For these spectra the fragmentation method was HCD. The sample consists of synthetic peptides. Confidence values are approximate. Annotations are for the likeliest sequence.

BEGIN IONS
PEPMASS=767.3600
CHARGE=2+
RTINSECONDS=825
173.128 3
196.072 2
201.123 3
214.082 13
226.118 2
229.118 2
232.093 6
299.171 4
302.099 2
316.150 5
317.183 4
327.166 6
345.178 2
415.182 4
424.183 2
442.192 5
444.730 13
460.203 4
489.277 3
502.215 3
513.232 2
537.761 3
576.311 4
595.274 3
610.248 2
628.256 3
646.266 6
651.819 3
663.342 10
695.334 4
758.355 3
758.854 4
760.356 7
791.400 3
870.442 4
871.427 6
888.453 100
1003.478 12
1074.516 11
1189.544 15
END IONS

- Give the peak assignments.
  - y4, 489.277
- y5 +S, 576.311
- y6 +S, 663.342
- y7 +Q, 791.400
- y8 +P, 888.453
- y8++, 444.730
- y9 +D, 1003.478
- y10 +A, 1074.516
- y10++, 537.761
- y11 +D, 1189.544
- y11++, 595.274
- y12++ +L, 651.819
- y13++ +S, 695.334
- b3 +GSS, 232.093
- b4 +L, 345.178
- b5 +D, 460.203
- b7 +AD, 646.266
- y8-H2O, 870.442
- y8-NH3, 871.427
- b3-H2O, 214.082
- b4-H2O, 327.166
- b5-H2O, 442.192
- b6-H2O, 513.232
- b7-H2O, 628.256
- a4, 317.183
- precursor-H2O++, 758.355
- precursor-NH3++, 758.854
- internal SL-CO, 173.128
- internal SL, 201.123
- internal PQ, 226.118
- internal LD, 229.118
- internal DAD, 302.099
- internal SLD, 316.150
- internal LDAD, 415.182

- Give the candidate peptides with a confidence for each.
  1. GSSLDADPQSSGREK, probability 99%

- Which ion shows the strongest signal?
  The signal at m/z 888.453 is annotated y8: the last 8 residues (PQSSGREK), charge 1+.

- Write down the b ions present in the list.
  b3, b4, b5 and b7.

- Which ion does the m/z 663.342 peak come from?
  The ion at m/z 663.342 is y6, corresponding to the last 6 residues (SSGREK), charge 1+.

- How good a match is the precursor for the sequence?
  Taking 767.3606 as the calculated m/z, the error equals -0.8 ppm.